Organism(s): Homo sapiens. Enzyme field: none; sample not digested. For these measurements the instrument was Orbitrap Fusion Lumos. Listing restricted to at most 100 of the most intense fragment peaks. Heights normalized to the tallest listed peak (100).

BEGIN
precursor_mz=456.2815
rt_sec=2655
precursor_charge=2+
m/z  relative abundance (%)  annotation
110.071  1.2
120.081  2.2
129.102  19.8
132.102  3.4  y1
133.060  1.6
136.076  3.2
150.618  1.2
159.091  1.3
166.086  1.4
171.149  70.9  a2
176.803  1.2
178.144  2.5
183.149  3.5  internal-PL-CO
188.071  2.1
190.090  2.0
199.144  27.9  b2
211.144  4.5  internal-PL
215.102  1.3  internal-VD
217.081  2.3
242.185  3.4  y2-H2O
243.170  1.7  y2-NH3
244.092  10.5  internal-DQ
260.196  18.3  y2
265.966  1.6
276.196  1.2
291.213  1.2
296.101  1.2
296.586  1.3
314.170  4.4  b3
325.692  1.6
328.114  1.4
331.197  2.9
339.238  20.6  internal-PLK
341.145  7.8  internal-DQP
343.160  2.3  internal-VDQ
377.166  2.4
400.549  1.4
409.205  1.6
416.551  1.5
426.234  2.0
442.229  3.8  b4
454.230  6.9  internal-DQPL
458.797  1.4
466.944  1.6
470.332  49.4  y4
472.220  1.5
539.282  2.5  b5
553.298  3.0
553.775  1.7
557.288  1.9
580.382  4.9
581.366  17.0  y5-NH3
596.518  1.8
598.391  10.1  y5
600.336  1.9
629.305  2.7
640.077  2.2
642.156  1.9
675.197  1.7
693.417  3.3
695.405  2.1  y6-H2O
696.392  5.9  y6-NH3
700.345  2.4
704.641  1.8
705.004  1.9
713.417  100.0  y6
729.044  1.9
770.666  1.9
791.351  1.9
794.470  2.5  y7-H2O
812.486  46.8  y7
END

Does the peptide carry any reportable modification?
No, there is none to report.

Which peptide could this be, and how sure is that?
VVDQPLKL (confident)

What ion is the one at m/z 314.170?
m/z 314.170 is labelled b3, which refers to the first 3 residues (VVD), charge 1+.

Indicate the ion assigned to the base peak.
At m/z 713.417 the ion is y6, which denotes the last 6 residues (DQPLKL), charge 1+.